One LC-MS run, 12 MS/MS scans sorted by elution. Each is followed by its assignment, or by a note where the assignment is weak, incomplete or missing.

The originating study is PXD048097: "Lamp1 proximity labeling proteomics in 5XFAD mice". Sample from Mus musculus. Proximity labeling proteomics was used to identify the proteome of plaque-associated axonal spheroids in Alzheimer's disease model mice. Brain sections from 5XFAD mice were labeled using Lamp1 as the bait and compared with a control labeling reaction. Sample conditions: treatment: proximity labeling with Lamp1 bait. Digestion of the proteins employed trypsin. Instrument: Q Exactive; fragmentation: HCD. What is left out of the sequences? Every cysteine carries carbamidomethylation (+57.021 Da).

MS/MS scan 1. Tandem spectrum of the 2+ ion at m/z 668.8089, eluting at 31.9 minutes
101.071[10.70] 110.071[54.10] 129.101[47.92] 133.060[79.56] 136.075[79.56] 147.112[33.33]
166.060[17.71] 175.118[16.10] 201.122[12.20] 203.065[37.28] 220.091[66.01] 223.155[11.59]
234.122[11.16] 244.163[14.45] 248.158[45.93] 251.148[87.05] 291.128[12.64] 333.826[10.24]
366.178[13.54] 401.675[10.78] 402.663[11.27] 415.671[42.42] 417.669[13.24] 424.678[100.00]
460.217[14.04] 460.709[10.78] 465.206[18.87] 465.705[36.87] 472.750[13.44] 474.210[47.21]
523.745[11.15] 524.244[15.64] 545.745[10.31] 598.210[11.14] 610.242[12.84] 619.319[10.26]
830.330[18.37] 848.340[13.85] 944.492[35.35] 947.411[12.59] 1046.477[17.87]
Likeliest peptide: LHDEDHTVVASN
Reliability: confident
Explained intensity: 58%; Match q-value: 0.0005; Cleavage: one end was not made by the enzyme; Order not fixed by the main ion series: L1-H2, E4-D5, H6-T7
Peak assignments: 110.07: imm H, 133.06: y1, 201.12: int(TV), 203.07: y2-17, 220.09: y2, 223.16: a2, 251.15: b2, 291.13: y3, 366.18: b3, 415.67: b7-18^2+, 424.68: b7^2+, 465.21: b8-18^2+, 474.21: b8^2+, 523.75: b9^2+, 610.24: b5, 830.33: b7-18, 848.34: b7, 947.41: b8, 1046.48: b9

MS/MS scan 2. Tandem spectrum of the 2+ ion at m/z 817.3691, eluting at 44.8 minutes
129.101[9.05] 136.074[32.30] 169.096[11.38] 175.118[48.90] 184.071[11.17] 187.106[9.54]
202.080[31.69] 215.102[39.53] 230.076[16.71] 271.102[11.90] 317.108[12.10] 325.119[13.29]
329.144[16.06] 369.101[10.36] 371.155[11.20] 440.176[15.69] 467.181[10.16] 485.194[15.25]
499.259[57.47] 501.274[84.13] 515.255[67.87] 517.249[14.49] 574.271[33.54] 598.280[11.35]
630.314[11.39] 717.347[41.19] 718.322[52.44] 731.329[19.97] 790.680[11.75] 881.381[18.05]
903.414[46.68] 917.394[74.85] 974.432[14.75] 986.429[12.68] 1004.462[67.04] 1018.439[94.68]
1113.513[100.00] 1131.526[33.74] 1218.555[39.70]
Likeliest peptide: VDNSSLTGESEPQS[Formyl]R
Reliability: probable
Explained intensity: 52%; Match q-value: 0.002; Order not fixed by the main ion series: V1-D2, G8-E9, S10-E11, P12-S14
Peak assignments: 175.12: y1, 184.07: int(NS-18), 187.11: a2, 202.08: int(NS), 215.10: b2, 230.08: int(DN), 317.11: int(DNS), 329.14: b3, 485.19: b5-18, 515.26: y4, 598.28: b6-18, 731.33: y6, 917.39: y8, 1018.44: y9, 1113.51: y10-18, 1131.53: y10, 1218.56: y11

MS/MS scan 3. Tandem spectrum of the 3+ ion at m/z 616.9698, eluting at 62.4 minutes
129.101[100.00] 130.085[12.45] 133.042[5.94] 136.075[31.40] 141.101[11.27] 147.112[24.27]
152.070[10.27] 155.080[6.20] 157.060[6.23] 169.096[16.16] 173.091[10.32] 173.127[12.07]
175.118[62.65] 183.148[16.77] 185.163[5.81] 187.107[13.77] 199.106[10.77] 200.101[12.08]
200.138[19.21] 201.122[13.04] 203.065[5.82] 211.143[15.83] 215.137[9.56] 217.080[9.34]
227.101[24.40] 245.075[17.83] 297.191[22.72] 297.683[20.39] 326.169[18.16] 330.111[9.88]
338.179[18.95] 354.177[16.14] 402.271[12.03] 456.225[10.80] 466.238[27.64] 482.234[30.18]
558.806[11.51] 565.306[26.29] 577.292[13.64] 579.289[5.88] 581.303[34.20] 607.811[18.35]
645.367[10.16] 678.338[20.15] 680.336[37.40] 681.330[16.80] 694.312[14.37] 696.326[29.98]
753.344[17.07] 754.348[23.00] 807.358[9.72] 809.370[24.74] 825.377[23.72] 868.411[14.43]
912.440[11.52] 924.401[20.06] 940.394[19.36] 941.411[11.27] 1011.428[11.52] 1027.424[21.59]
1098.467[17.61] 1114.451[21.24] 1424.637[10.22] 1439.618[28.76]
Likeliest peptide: LPAKP[Oxidation]EVSSDEDVQYR
Reliability: unlikely
Peak assignments: 136.08: imm Y, 175.12: y1, 183.15: a2, 211.14: b2, 297.19: int(PAK), 338.18: y2, 466.24: y3, 565.31: y4, 680.34: y5, 809.37: y6, 868.41: y15^2+, 924.40: y7, 1011.43: y8, 1098.47: y9, 1439.62: y12

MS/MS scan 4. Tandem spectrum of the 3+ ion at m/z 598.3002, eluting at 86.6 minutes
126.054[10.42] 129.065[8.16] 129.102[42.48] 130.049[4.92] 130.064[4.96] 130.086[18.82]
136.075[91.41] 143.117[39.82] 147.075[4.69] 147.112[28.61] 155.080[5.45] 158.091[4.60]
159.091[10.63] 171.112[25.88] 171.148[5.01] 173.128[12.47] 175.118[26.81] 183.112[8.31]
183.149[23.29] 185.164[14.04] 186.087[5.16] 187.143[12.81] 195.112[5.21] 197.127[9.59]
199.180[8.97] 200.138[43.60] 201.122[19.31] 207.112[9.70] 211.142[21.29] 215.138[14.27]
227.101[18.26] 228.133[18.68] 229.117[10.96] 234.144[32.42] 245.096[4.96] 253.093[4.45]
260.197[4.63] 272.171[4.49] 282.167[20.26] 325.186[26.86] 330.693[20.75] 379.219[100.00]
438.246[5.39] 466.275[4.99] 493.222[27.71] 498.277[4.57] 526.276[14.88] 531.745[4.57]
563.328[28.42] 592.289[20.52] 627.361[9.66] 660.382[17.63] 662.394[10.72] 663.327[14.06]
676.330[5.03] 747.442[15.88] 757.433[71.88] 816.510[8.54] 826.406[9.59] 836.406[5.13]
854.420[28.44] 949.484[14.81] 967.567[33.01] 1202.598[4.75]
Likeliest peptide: AVAFHPSGSLYAVGSN[Deamidated]SK
Reliability: probable
Explained intensity: 37%; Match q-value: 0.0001; Order not fixed by the main ion series: A1-V2, A3-H5, P6-S9, L10-Y11, G14-N16
Peak assignments: 129.10: y1-18, 130.09: y1-17, 136.08: imm Y, 143.12: a2, 147.11: y1, 171.11: b2, 228.13: int(AVG), 234.14: y2, 493.22: y5, 498.28: a5, 526.28: b5, 592.29: y6, 663.33: y7, 836.41: b9-18, 854.42: b9, 949.48: b10-18

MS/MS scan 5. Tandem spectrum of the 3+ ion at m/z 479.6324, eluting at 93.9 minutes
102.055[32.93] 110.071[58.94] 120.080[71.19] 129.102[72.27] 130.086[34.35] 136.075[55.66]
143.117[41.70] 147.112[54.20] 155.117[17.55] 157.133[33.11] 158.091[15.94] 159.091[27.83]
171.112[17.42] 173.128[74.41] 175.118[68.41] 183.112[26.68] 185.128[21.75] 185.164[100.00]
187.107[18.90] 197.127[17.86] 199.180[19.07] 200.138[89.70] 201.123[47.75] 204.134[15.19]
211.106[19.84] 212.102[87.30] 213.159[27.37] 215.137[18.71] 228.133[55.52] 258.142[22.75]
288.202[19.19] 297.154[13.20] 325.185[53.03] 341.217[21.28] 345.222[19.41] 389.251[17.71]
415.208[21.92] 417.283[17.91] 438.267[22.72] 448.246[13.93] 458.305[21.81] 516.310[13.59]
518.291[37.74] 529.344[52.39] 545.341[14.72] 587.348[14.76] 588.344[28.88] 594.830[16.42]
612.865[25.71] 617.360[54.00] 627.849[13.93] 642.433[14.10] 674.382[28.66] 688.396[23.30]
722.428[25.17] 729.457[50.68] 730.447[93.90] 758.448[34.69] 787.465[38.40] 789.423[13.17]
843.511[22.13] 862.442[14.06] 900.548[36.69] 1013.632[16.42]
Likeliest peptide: IVPNILLEQGK[Methyl]AK
Reliability: probable
Explained intensity: 34%; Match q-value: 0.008; Order not fixed by the main ion series: I1-V2, P3-N4, G10-A12
Peak assignments: 102.06: imm E, 129.10: y1-18, 130.09: y1-17, 147.11: y1, 185.16: a2, 200.14: y2-18, 201.12: y2-17, 213.16: b2, 325.19: int(PNI), 341.22: int(NIL), 417.28: y4, 438.27: int(PNIL), 545.34: y5, 612.87: y11^2+, 674.38: y6, 787.47: y7, 900.55: y8, 1013.63: y9

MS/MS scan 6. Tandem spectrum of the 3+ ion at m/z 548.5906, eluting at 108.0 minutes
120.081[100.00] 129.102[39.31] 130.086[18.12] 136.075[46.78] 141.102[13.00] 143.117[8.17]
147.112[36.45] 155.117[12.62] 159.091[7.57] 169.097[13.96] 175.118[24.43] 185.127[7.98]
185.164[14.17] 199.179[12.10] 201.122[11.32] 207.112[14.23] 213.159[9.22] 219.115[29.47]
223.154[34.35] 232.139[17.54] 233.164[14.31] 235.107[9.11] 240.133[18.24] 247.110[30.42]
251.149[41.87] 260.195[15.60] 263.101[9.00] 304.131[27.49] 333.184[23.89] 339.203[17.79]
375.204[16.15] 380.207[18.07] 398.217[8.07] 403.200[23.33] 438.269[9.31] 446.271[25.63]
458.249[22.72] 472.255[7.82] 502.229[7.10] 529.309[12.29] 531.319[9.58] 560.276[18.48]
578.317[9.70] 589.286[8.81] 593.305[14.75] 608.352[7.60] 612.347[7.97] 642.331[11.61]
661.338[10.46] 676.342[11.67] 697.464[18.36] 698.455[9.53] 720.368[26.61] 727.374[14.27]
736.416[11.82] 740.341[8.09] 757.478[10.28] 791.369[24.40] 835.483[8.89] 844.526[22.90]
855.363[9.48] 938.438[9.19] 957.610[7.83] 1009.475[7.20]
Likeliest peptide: M[Oxidation]VGVPAAFDM[Dioxidation]MLTGR
Reliability: possible
Other candidates: M[Oxidation]VGVPAAFDMM[Dioxidation]LTGR (possible)
Peak assignments, taking the likeliest candidate: 120.08: imm F, 175.12: y1, 219.12: a2, 232.14: y2, 240.13: b3-64, 247.11: b2, 304.13: b3, 333.18: y3, 339.20: b4-64, 375.20: a4, 403.20: b4, 446.27: y4, 502.23: int(PAAFD), 560.28: y5-17, 642.33: b7, 740.34: y6, 855.36: y7

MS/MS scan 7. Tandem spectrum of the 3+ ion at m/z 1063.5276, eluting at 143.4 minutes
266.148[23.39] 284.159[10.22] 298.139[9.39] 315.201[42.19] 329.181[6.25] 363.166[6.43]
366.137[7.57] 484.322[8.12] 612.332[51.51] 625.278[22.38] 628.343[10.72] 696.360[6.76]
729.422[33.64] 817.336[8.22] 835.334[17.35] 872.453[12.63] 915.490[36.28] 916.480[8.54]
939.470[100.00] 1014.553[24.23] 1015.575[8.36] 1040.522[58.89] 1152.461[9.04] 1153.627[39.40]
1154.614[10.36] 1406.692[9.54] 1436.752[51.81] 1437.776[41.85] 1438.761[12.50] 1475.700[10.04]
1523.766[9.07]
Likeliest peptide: GGFTEDDLTTDPLLSTSPSVITPTEPAEPAK with an M+2 precursor
Reliability: probable
Explained intensity: 61%; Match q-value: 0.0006; Order not fixed by the main ion series: G1-T4, E5-L8, T9-D11, P12-L14, S15-T16, P18-I21, P23-E25, P26-E28, P29-K31
Peak assignments: 266.15: int(PSV-18), 284.16: int(PSV), 298.14: int(EPA), 315.20: y3, 363.17: b4, 612.33: y6, 625.28: int(PTEPAE), 817.34: b8-18, 835.33: b8, 939.47: y9, 1040.52: y10, 1152.46: b11, 1436.75: y14, 1475.70: b14, 1523.77: y15

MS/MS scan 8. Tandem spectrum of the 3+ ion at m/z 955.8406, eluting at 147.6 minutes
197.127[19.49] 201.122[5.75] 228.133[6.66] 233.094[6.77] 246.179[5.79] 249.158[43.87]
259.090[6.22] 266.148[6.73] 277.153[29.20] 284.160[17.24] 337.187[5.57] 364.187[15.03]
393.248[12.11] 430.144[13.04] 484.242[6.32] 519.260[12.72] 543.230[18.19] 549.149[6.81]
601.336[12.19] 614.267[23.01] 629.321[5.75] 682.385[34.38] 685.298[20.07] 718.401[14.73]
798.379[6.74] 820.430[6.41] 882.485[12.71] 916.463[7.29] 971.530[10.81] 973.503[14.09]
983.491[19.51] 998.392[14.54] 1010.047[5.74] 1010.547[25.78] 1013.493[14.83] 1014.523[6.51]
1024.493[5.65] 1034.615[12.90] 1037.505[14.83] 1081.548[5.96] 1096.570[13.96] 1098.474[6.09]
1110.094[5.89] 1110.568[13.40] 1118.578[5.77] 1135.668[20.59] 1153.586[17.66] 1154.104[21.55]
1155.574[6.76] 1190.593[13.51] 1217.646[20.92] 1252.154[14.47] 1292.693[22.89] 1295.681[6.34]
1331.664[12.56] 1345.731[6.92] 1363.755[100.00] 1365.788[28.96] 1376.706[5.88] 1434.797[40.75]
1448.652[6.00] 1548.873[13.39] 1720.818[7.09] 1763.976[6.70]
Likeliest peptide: YLSPVSAEGAQGGTIAPMTGTIEK[Methyl]VFVK
Reliability: unlikely
Other candidates: YLSPVSAEGAQGGTIAPMTGTIE[Methyl]KVFVK (unlikely)
Peak assignments, taking the likeliest candidate: 197.13: y3^2+, 246.18: y2, 249.16: a2, 266.15: int(SPV-18), 277.15: b2, 284.16: int(SPV), 364.19: b3, 393.25: y3, 484.24: int(PVSAE), 629.32: b6-18, 682.39: y12^2+, 1010.05: y20^2+, 1034.62: y9, 1110.09: y22^2+, 1135.67: y10, 1153.59: y23^2+, 1345.73: y12-18, 1363.76: y12, 1434.80: y13

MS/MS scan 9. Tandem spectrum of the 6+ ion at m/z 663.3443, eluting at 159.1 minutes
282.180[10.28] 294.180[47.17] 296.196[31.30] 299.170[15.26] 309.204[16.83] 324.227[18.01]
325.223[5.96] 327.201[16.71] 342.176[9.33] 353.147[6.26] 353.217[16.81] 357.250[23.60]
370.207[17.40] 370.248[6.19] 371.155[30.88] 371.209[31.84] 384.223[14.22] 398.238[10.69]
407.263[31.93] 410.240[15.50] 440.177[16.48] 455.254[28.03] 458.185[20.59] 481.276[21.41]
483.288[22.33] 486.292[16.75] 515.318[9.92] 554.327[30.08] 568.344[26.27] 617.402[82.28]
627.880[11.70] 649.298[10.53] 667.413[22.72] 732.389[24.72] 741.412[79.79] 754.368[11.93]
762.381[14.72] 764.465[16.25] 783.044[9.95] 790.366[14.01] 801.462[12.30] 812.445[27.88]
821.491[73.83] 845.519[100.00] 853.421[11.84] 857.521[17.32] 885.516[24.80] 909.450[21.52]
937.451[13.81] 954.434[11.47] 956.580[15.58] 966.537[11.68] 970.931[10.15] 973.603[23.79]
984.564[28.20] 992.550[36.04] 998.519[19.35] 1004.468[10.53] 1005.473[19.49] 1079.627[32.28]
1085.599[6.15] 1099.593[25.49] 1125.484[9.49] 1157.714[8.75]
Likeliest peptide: AIAIAAGVPVVPGTDSPISSLHEAHEFSNTFGFPIIFK and a potassium ion in place of a proton (+37.956 Da), position not fixed by the fragments
Reliability: possible
Peak assignments: 294.18: y2, 296.20: int(VPV), 299.17: int(AAGV), 309.20: y5^2+, 324.23: int(PII), 327.20: int(AIAA), 353.22: int(GVPV), 371.16: int(PGTD), 407.26: y3, 458.19: int(PGTDS), 568.34: b7, 617.40: y5, 667.41: b8, 764.47: b9, 821.49: y7, 845.52: b10-18, 853.42: b26^3+

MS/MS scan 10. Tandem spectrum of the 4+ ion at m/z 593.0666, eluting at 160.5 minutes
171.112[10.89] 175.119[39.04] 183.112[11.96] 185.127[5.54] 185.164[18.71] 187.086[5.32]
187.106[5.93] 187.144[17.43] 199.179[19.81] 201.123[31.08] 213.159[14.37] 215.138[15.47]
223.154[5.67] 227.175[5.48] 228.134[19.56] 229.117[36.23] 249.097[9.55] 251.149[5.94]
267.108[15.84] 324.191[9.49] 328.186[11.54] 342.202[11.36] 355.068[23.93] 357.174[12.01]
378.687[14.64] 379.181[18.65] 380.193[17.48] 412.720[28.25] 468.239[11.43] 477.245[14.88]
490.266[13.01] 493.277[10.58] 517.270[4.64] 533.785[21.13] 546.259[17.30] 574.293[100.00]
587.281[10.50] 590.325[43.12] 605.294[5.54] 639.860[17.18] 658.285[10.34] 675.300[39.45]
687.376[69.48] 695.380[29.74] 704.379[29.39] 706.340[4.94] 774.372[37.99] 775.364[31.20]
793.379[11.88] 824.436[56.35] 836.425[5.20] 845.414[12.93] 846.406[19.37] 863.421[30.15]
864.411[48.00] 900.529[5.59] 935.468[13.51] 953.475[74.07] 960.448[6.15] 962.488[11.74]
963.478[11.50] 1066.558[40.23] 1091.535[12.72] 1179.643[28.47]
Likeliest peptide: KFDVNTSAVQ[Deamidated]VLIEHIGNLDR
Reliability: likely
Other candidates: KFDVN[Deamidated]TSAVQVLIEHIGNLDR (unlikely)
Peak assignments, taking the likeliest candidate: 171.11: int(AV), 175.12: y1, 185.16: int(VL-28), 199.18: int(LI-28), 201.12: int(VQ[Deamidated]-28), 213.16: int(VL), 223.15: int(HI-28), 227.18: int(LI), 228.13: int(NL), 229.12: int(VQ[Deamidated]), 249.10: int(EH-18), 251.15: int(HI), 267.11: int(EH), 328.19: int(VQ[Deamidated]V), 342.20: int(Q[Deamidated]VL), 380.19: int(IEH), 412.72: y7^2+, 468.24: y8-18^2+, 477.25: y8^2+, 490.27: b4, 493.28: int(LIEH), 517.27: y4, 533.79: y9^2+, 574.29: y5, 587.28: b5-17, 590.33: y10^2+, 639.86: y11^2+, 687.38: y6, 695.38: y12-18^2+, 704.38: y12^2+, 774.37: b7-18, 775.36: b7-17, 824.44: y7, 845.41: b8-18, 863.42: b8, 935.47: y8-18, 953.48: y8, 962.49: b9, 1066.56: y9, 1091.54: b10, 1179.64: y10

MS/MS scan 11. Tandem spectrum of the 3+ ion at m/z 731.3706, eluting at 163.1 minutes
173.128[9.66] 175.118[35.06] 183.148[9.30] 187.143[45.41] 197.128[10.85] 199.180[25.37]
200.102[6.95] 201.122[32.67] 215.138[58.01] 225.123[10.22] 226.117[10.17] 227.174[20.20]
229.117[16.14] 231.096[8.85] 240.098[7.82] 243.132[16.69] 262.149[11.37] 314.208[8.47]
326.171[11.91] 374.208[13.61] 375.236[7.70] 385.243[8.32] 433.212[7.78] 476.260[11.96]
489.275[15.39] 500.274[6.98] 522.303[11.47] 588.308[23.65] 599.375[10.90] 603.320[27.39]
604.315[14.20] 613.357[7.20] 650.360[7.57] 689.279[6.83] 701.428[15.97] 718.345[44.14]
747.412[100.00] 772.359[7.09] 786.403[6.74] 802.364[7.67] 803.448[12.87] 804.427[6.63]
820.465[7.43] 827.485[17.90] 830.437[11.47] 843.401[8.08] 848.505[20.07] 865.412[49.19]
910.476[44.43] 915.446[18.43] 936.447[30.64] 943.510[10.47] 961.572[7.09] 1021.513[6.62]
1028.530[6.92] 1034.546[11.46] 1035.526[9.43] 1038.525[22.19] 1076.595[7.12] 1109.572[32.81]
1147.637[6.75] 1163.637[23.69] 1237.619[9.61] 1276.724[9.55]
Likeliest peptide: LLLEAMDELEVAFN[Deamidated]NTNVR
Reliability: probable
Explained intensity: 27%; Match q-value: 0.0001; Order not fixed by the main ion series: L3-D7, T16-V18
Peak assignments: 175.12: y1, 199.18: a2, 227.17: b2, 433.21: y7^2+, 489.28: y4, 603.32: y5, 718.35: y6, 786.40: b7, 865.41: y7, 915.45: b8, 936.45: y8, 1028.53: b9, 1035.53: y9

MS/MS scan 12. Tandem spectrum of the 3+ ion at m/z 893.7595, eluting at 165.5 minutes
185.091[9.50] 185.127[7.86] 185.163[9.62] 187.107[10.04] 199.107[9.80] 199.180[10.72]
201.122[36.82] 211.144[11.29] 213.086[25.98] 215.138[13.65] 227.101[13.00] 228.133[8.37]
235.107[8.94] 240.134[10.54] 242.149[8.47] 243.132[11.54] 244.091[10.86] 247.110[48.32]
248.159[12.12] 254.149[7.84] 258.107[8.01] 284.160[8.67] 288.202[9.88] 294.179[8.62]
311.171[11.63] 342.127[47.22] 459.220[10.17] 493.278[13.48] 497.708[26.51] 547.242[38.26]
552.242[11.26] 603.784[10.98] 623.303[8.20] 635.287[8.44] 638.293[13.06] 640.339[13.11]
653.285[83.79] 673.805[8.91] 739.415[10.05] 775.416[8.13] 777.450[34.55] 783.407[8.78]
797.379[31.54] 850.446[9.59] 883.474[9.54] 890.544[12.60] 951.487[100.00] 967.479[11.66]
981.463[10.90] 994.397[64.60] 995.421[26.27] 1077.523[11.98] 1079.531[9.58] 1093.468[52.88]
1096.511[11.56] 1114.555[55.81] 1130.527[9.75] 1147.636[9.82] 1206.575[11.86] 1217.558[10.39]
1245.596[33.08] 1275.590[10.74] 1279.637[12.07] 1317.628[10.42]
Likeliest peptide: VM[Oxidation]YMDEEHFFSVEQITAMLLTK with an M+1 precursor
Reliability: possible
Peak assignments: 247.11: b2, 248.16: y2, 294.18: y5-18^2+, 777.45: y7, 890.54: y8, 1147.64: y10